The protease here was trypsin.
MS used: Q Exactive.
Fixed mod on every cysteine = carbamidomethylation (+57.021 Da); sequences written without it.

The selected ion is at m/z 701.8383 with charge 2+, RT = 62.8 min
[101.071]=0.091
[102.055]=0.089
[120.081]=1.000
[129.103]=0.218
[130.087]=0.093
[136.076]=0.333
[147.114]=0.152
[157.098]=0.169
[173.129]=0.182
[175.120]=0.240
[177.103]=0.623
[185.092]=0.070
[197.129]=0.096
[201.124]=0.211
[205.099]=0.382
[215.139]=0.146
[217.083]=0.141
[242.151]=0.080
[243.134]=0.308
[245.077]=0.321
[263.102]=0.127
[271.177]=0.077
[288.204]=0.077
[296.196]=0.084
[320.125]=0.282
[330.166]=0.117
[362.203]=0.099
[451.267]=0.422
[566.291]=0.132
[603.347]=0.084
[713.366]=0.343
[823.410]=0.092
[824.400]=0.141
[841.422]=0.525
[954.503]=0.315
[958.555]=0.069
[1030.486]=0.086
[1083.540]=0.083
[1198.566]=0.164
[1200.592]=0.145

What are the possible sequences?
GFDEIQFDYIR
Chance of being right: 99%

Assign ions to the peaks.
101.071 → imm. Q
102.055 → imm. E
120.081 → imm. F
136.076 → imm. Y
175.120 → y1
177.103 → a2
205.099 → b2
215.139 → int. EI-CO
217.083 → int. DE-CO
242.151 → int. IQ
243.134 → int. EI
245.077 → int. DE
263.102 → int. FD
271.177 → y2-NH3
288.204 → y2
320.125 → b3
451.267 → y3
566.291 → y4
713.366 → y5
823.410 → y6-H2O
824.400 → y6-NH3
841.422 → y6
954.503 → y7
1083.540 → y8
1198.566 → y9

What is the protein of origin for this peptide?
DUF4015 domain-containing protein (TPHV1_190061, A0A0B7GS70, Treponema phagedenis), residues 509 to 519; the same sequence is also encoded elsewhere (other genes: 5).

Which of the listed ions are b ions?
b2 and b3.

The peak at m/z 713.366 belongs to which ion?
The ion y5 accounts for m/z 713.366: the last 5 residues (FDYIR), charge 1+.

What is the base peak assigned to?
m/z 120.081, ion imm. F, the immonium ion of phenylalanine.